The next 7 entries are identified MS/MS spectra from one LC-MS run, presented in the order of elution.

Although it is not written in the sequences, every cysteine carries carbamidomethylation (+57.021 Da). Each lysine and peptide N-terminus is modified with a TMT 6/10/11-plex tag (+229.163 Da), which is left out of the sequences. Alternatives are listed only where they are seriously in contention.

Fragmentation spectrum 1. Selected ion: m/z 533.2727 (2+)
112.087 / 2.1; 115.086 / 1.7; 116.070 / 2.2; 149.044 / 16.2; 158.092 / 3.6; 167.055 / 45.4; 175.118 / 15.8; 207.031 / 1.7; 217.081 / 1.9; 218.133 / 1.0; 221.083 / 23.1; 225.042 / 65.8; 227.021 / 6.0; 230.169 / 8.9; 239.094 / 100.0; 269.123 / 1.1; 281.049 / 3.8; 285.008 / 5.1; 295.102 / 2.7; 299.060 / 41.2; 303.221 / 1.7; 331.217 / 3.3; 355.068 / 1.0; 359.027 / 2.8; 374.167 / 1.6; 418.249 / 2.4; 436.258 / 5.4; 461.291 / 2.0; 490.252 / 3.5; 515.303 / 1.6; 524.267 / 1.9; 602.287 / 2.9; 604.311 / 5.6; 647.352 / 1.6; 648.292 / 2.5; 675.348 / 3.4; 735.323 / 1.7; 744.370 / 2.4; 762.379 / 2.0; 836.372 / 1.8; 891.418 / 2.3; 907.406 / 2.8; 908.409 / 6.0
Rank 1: TSDAASER
Certainty: fairly high
Other candidates: n/a
Matched intensity: 15%
Peak labels:
- 112.087: R-NH3 immonium
- 158.092: y1-NH3
- 175.118: y1
- 230.169: cleaved tag
- 303.221: a1
- 331.217: b1
- 374.167: y3-NH3
- 418.249: b2
- 524.267: p-H2O²⁺
- 604.311: b4
- 647.352: a5
- 648.292: y6
- 675.348: b5
- 735.323: y7
- 744.370: b6-H2O
- 762.379: b6
- 891.418: b7

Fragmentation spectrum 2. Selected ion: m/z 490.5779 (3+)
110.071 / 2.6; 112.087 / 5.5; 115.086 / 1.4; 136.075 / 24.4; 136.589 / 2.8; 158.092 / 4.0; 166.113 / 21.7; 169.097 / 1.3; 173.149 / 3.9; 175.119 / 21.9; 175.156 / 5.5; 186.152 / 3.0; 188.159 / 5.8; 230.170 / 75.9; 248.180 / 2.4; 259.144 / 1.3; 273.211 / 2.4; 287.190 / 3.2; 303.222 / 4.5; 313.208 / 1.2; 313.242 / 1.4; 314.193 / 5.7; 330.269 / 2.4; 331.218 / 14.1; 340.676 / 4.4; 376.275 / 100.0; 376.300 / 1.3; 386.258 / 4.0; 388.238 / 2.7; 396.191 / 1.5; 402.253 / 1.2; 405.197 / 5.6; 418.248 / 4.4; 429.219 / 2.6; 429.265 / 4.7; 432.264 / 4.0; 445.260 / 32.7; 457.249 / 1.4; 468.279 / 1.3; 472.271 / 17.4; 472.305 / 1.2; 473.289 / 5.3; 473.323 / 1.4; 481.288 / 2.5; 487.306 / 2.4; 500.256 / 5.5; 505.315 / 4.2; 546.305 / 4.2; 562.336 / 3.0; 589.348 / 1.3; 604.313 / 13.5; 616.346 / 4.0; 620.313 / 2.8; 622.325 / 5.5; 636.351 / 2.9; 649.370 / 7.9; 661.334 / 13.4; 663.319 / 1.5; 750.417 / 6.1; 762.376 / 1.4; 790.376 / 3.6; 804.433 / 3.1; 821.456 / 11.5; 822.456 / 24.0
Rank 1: TTNDEYADRR
Certainty: high
Other candidates: n/a
Matched intensity: 42%
Peak labels:
- 112.087: R-NH3 immonium
- 136.075: Y immonium
- 158.092: y1-NH3
- 166.113: y2²⁺
- 175.119: y1
- 230.170: cleaved tag
- 259.144: y4²⁺
- 303.222: a1
- 313.208: y2-H2O
- 314.193: y2-NH3
- 331.218: b1
- 340.676: y5²⁺
- 396.191: y6-H2O²⁺
- 405.197: y6²⁺
- 429.219: y3-NH3
- 432.264: b2
- 500.256: y4-NH3
- 546.305: b3
- 661.334: b4
- 663.319: y5-NH3
- 762.376: a5
- 790.376: b5

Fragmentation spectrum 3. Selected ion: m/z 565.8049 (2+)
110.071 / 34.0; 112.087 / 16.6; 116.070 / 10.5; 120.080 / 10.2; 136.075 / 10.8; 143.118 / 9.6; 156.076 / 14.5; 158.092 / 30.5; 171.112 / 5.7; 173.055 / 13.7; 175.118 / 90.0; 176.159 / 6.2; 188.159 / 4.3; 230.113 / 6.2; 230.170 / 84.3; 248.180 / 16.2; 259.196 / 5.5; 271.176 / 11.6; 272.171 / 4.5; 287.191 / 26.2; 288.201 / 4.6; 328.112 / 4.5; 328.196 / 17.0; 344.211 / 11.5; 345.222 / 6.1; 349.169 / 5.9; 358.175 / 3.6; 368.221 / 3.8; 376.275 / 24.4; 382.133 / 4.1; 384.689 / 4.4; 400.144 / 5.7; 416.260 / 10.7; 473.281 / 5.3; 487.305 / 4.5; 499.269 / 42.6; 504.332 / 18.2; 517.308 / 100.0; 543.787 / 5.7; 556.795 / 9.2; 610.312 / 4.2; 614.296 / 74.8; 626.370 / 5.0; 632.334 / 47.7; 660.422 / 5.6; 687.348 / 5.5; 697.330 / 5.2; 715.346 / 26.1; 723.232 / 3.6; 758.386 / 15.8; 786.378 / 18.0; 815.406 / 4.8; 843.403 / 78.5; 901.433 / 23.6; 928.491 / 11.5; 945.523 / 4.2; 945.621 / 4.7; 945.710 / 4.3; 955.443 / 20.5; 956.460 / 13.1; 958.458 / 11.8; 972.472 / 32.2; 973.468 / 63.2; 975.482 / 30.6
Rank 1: GPDDTAGIR
Certainty: high
Other candidates: n/a
Matched intensity: 62%
Peak labels:
- 112.087: R-NH3 immonium
- 143.118: internal GI-CO
- 158.092: y1-NH3
- 171.112: internal GI
- 175.118: y1
- 230.113: internal TAG
- 230.170: cleaved tag
- 259.196: a1
- 271.176: y2-NH3
- 287.191: b1
- 288.201: y2
- 328.112: internal PDD
- 328.196: y3-NH3
- 345.222: y3
- 416.260: y4
- 499.269: b3
- 517.308: y5
- 556.795: p-H2O²⁺
- 614.296: b4
- 632.334: y6
- 687.348: a5
- 697.330: b5-H2O
- 715.346: b5
- 758.386: a6
- 786.378: b6
- 815.406: a7
- 843.403: b7

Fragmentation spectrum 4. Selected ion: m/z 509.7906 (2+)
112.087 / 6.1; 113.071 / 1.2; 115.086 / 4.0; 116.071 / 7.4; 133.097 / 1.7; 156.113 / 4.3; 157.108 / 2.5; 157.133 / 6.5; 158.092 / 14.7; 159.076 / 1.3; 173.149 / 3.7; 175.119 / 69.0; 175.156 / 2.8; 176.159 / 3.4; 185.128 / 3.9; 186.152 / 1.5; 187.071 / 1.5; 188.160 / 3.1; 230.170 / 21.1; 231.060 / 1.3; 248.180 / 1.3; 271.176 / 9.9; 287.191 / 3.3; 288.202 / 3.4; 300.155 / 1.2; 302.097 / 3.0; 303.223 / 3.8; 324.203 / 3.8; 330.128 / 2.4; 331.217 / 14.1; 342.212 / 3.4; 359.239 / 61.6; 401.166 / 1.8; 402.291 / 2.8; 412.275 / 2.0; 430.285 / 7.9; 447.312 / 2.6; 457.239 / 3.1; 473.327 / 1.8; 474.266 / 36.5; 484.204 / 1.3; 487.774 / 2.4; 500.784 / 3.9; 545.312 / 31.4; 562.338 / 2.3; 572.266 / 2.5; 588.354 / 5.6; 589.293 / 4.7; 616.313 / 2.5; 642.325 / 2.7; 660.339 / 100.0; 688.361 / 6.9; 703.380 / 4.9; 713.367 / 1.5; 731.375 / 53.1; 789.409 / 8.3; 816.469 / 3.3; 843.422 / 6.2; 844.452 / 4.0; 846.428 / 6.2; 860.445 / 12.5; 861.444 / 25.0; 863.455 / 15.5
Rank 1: TVDDAIR
Certainty: high
Other candidates: n/a
Matched intensity: 79%
Peak labels:
- 112.087: R-NH3 immonium
- 157.108: y1-H2O
- 157.133: internal AI-CO
- 158.092: y1-NH3
- 159.076: internal DA-CO
- 175.119: y1
- 185.128: internal AI
- 187.071: internal DA
- 230.170: cleaved tag
- 231.060: internal DD
- 271.176: y2-NH3
- 288.202: y2
- 300.155: internal DAI
- 302.097: internal DDA
- 303.223: a1
- 330.128: internal VDD
- 331.217: b1
- 342.212: y3-NH3
- 359.239: y3
- 401.166: internal VDDA
- 402.291: a2
- 412.275: b2-H2O
- 430.285: b2
- 457.239: y4-NH3
- 474.266: y4
- 500.784: p-H2O²⁺
- 545.312: b3
- 572.266: y5-NH3
- 589.293: y5
- 642.325: b4-H2O
- 660.339: b4
- 688.361: y6
- 703.380: a5
- 713.367: b5-H2O
- 731.375: b5
- 816.469: a6
- 844.452: b6

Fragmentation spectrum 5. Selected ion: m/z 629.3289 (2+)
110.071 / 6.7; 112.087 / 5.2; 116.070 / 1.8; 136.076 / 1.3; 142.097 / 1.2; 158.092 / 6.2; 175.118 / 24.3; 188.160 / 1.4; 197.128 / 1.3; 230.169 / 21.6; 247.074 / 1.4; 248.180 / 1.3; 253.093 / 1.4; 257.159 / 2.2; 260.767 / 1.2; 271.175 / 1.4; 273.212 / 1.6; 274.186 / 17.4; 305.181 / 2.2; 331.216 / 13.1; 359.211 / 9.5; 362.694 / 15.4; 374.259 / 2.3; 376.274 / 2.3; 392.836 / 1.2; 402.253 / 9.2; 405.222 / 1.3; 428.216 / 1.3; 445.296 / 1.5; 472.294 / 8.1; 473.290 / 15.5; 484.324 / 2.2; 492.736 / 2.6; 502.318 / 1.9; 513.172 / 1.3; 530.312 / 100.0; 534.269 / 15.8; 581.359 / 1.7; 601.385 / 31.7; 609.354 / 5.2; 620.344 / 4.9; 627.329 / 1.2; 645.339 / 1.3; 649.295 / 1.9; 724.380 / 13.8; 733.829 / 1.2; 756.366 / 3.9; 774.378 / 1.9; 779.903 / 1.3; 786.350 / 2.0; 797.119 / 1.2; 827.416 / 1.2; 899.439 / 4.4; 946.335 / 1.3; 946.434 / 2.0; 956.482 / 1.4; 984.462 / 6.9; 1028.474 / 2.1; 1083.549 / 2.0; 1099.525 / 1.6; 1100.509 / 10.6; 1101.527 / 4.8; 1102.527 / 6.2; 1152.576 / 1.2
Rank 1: ELHDMEVR
Certainty: high
Other candidates: n/a
Matched intensity: 44%
Peak labels:
- 110.071: H immonium
- 112.087: R-NH3 immonium
- 158.092: y1-NH3
- 175.118: y1
- 230.169: cleaved tag
- 257.159: y2-NH3
- 274.186: y2
- 331.216: a1
- 359.211: b1
- 362.694: b4²⁺
- 428.216: b5²⁺
- 472.294: b2
- 492.736: b6²⁺
- 513.172: internal HDME
- 534.269: y4
- 581.359: a3
- 609.354: b3
- 649.295: y5
- 724.380: b4
- 786.350: y6
- 899.439: y7
- 984.462: b6

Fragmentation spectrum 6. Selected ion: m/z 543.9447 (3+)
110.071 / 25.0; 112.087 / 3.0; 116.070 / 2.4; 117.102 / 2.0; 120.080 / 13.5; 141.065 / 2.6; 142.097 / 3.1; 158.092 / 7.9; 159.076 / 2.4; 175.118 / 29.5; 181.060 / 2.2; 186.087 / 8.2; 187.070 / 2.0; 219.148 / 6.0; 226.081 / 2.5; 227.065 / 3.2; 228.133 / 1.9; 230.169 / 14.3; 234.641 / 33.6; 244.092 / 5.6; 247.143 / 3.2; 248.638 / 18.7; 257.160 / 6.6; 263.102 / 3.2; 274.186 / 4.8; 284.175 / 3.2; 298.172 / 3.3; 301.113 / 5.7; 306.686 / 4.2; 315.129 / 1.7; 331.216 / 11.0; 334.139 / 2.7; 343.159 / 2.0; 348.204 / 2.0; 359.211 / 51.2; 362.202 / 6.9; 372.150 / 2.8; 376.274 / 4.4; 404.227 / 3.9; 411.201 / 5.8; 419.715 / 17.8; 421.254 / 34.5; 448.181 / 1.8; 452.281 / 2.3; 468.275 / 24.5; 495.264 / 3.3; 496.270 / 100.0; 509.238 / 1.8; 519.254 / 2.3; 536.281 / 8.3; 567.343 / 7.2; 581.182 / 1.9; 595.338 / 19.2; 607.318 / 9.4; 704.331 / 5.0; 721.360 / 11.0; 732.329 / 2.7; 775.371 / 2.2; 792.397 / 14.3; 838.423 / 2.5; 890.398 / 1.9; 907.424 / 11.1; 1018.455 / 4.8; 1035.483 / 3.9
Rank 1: EHVQDANADFVR
Certainty: high
Other candidates: n/a
Matched intensity: 88%
Peak labels:
- 110.071: H immonium
- 112.087: R-NH3 immonium
- 120.080: F immonium
- 158.092: y1-NH3
- 159.076: internal DA-CO
- 175.118: y1
- 186.087: internal AN
- 187.070: internal DA
- 219.148: internal FV-CO
- 228.133: internal VQ
- 230.169: cleaved tag
- 244.092: internal QD
- 247.143: internal FV
- 248.638: b2²⁺
- 257.160: y2-NH3
- 263.102: internal DF
- 274.186: y2
- 298.172: b3²⁺
- 301.113: internal DAN
- 315.129: internal QDA
- 331.216: a1
- 334.139: internal ADF
- 343.159: internal VQD
- 359.211: b1
- 362.202: b4²⁺
- 372.150: internal DANA
- 404.227: y3-NH3
- 411.201: b5-NH3²⁺
- 419.715: b5²⁺
- 421.254: y3
- 448.181: internal NADF
- 468.275: a2
- 496.270: b2
- 509.238: y9-H2O²⁺
- 519.254: y4-NH3
- 536.281: y4
- 567.343: a3
- 595.338: b3
- 607.318: y5
- 704.331: y6-NH3
- 721.360: y6
- 775.371: y7-NH3
- 792.397: y7
- 838.423: b5
- 890.398: y8-NH3
- 907.424: y8
- 1018.455: y9-NH3
- 1035.483: y9

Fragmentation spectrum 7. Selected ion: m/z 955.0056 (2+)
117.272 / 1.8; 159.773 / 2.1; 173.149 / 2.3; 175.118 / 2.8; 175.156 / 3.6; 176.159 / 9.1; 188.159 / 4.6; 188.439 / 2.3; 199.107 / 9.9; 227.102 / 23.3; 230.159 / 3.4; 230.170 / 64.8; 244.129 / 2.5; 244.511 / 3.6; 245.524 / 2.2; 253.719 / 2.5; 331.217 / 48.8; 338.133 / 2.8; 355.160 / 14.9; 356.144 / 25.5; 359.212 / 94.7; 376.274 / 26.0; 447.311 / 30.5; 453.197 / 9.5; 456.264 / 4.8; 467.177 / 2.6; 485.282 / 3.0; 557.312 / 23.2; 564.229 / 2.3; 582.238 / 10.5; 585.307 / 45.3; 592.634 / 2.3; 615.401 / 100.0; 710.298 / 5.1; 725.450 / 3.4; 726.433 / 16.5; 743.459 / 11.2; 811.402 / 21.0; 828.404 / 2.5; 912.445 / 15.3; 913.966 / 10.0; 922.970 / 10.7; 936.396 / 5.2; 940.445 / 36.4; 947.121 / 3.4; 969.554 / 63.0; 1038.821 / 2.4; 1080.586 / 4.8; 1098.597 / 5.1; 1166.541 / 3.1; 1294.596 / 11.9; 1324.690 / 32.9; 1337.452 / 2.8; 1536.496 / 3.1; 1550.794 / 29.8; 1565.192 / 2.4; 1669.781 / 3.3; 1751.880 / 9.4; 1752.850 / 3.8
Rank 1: EPEPEEPEQPAAK
Certainty: high
Other candidates: n/a
Matched intensity: 88%
Peak labels:
- 199.107: internal PE-CO
- 227.102: internal PE
- 230.170: cleaved tag
- 331.217: a1
- 338.133: internal EPE-H2O
- 355.160: internal PEQ
- 356.144: internal EPE
- 359.212: b1
- 376.274: y1
- 447.311: y2
- 453.197: internal PEPE
- 456.264: b2
- 485.282: y7²⁺
- 557.312: a3
- 582.238: internal PEPEE
- 585.307: b3
- 615.401: y4
- 710.298: internal PEEPEQ
- 726.433: y5-NH3
- 743.459: y5
- 811.402: b5
- 912.445: a6
- 940.445: b6
- 969.554: y7
- 1080.586: y8-H2O
- 1098.597: y8
- 1166.541: b8
- 1294.596: b9
- 1324.690: y10
- 1550.794: y12

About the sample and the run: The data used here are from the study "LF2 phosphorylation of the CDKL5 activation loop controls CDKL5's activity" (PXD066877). Organism: Chlamydomonas reinhardtii. Digestion enzyme: trypsin. Fragmented by HCD.